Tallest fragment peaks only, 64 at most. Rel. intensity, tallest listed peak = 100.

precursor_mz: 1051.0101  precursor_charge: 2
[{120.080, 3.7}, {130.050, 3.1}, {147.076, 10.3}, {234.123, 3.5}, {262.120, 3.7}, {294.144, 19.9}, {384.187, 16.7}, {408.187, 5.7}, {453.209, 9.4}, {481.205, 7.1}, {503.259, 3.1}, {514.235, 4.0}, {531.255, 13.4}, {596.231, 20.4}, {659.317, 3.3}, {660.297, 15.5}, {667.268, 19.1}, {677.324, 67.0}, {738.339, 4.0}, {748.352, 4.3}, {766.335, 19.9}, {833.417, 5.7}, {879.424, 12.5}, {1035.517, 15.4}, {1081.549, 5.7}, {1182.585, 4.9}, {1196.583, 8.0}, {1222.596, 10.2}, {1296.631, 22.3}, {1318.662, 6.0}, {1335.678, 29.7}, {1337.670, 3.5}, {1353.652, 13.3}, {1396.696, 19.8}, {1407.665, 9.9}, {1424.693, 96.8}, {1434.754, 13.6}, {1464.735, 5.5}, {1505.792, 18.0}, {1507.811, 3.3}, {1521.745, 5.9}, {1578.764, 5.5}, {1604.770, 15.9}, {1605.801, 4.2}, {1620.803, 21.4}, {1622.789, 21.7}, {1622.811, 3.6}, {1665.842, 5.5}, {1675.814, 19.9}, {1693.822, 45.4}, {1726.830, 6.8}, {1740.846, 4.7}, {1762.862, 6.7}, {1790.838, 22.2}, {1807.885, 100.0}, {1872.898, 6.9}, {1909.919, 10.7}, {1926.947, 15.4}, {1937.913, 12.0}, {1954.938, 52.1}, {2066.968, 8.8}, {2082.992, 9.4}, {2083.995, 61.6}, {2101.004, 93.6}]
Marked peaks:
120.080	imm F
130.050	y1-NH3
147.076	y1
234.123	FN-CO internal
262.120	FN internal
294.144	y2
384.187	PTAN internal
408.187	y3
453.209	a4
481.205	b4
531.255	PTANF internal
596.231	b5
659.317	y6-H2O
660.297	y6-NH3
667.268	b6
677.324	y6
738.339	a7
766.335	b7
879.424	b8
1035.517	b9
1182.585	b10
1222.596	y11
1296.631	b11
1318.662	y12-NH3
1335.678	y12
1353.652	b12
1396.696	a13
1407.665	b13-NH3
1424.693	b13
1434.754	y13
1505.792	y14
1521.745	b14
1604.770	b15-H2O
1620.803	y15
1622.789	b15
1665.842	a16
1675.814	b16-H2O
1693.822	b16
1740.846	y16-NH3
1790.838	b17-NH3
1807.885	b17
1872.898	y17
1926.947	a18
1937.913	b18-NH3
1954.938	b18
2101.004	parent
Match: IDDHDAVLRFNGAPTANFQ
Est. probability: 99%
Molecular formula: C92H137N27O30 | Calculated mass: 2100.0025 Da | Mass error: +1.5 ppm | Share of listed intensity explained: 86% | Bond coverage: 16 of 18 | Protein match: Beta-galactoside alpha-2,6-sialyltransferase 1 (ST6GAL1, P15907) | Location: 202-220 | Precursor neutral mass: 2100.006 Da

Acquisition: Sample from Homo sapiens. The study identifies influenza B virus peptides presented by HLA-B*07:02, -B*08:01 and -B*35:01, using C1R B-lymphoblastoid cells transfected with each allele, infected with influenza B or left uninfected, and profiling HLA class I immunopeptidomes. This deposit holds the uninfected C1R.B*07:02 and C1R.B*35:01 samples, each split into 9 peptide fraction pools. The sample: strain: C1R.B*07:02; material: B-lymphoblastoid cells; genotype: transfected with HLA-B*07:02; treatment: uninfected; extract: HLA class I peptides immunopurified with W6/32 antibody; fraction: pool 9. Protease: none. Measured on Q Exactive.